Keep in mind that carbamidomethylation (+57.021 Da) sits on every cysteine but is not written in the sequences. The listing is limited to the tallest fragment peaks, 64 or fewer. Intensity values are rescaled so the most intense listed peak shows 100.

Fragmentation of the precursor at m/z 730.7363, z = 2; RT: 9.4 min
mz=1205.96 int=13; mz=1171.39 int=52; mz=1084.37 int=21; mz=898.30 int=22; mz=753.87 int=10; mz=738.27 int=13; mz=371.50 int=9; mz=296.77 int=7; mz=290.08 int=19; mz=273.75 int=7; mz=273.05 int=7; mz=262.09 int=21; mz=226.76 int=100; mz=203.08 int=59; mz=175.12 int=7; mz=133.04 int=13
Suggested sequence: CESGECCDQCR
P(correct): 99%
Mods: only the fixed ones
Elemental formula: C50H81N19O24S4
Share of listed intensity explained: 44%
Backbone bonds with an ion: 5 of 10
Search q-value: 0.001
Specificity: one end was not made by the enzyme
Order not shown by the fragments: C1-E2, G4-E5, C7-C10
Peak assignments: 1171.39 = y9, 898.30 = y6, 262.09 = a2, 1084.37 = y8, 290.08 = b2, 133.04 = a1, 738.27 = y5, 175.12 = y1

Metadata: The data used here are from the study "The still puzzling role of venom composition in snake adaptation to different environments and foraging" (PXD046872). Sample conditions: material: venom (pooled per species); extract: in-solution tryptic digest (FASP); setting: wild-caught, Amazon rainforest. Digest: trypsin. The peptides were measured on Orbitrap Exploris 480.